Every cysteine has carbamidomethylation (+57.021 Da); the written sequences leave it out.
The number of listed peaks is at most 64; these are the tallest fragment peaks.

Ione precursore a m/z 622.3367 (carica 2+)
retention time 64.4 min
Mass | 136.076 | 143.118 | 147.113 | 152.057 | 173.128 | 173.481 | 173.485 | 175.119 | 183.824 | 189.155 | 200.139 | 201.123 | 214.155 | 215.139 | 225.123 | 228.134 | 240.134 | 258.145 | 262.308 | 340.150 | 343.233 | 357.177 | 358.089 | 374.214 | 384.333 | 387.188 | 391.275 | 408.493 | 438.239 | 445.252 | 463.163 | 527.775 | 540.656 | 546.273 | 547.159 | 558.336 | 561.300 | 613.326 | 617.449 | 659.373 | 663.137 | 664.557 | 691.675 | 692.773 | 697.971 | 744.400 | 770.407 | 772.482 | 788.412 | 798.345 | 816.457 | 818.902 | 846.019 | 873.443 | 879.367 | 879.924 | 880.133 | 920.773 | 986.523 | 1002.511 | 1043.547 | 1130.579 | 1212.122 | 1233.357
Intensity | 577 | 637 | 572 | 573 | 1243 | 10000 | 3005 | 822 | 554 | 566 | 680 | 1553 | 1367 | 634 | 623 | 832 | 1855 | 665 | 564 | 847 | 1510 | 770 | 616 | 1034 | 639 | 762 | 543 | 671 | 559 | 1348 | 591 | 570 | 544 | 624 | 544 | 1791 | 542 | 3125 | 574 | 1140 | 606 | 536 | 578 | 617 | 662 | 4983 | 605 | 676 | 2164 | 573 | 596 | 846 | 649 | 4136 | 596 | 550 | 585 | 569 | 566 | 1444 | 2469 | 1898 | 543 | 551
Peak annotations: 175.119 (y1+), 374.214 (y3+), 445.252 (y4+), 558.336 (y5+), 744.400 (y7+), 873.443 (y8+), 986.523 (y9+), 1043.547 (y10+), 1130.579 (y11+), 201.123 (b2+), 258.145 (b3+), 240.134 (b3-H2O+), 173.128 (a2+), 613.326 (precursor-H2O++), 357.177 (internal GLEG), 387.188 (internal SGLE)
Rank 1: ISGLEGELAAQR, probability 99%
Modifications: none; Calculated monoisotopic mass: 1242.6568 Da; Error: +1.6 ppm; Organism: Chlamydomonas reinhardtii; Neutral mass: 1242.659 Da; Order taken from the database: G6-E7, A10-Q11

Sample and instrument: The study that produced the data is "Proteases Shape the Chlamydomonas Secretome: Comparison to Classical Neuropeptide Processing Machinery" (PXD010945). Source organism: Chlamydomonas reinhardtii. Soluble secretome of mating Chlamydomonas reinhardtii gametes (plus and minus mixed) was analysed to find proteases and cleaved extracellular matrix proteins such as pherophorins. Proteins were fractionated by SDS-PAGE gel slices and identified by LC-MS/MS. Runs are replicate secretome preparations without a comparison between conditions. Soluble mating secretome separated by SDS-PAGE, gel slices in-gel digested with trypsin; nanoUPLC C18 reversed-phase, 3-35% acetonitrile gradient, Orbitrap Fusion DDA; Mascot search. Experimental condition: material: soluble secretome of mating gametes; extract: SDS-PAGE gel slice, tryptic digest. The proteins were cleaved with trypsin. Precursors were fragmented using HCD; instrument: Orbitrap Fusion.